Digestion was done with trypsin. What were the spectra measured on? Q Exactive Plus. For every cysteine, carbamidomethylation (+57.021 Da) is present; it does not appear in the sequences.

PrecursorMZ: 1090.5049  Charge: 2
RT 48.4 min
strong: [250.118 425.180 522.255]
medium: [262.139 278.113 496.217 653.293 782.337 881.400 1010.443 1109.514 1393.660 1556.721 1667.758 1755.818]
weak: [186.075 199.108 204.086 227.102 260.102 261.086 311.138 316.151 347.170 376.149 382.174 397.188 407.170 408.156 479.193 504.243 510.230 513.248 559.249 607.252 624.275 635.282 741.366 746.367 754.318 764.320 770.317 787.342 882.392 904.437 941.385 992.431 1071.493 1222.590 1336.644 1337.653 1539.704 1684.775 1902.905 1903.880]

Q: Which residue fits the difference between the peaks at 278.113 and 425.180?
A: gap=147.067; residue=phenylalanine (F); residue mass=147.068

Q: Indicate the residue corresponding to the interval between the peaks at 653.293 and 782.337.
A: Delta = 129.044; match: glutamate (E) (residue mass 129.043).

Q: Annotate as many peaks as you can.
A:
250.118 → a2
260.102 → b2-H2O
261.086 → b2-NH3
262.139 → y2
278.113 → b2
311.138 → internal YF
347.170 → internal FAQ
376.149 → internal PYD
382.174 → internal YFA
397.188 → a3
407.170 → b3-H2O
408.156 → b3-NH3
425.180 → b3
479.193 → b4-NH3
496.217 → b4
504.243 → y4-H2O
510.230 → internal YFAQ
522.255 → y4
607.252 → b5-NH3
624.275 → b5
635.282 → y5-H2O
653.293 → y5
764.320 → y6-H2O
770.317 → b6-NH3
782.337 → y6
787.342 → b6
881.400 → y7
941.385 → b8-NH3
992.431 → y8-H2O
1010.443 → y8
1071.493 → b9
1109.514 → y9
1222.590 → y10
1336.644 → y11
1337.653 → y11+i
1393.660 → y12
1539.704 → y13-NH3
1556.721 → y13
1667.758 → y14-NH3
1684.775 → y14
1755.818 → b15
1902.905 → y16

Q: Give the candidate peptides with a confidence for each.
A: NYFAQYGNIVEVEMPYDK
Match probability: 99%

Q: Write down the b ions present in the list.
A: b2, b3, b4, b5, b6, b9 and b15.

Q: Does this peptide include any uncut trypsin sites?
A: It has none.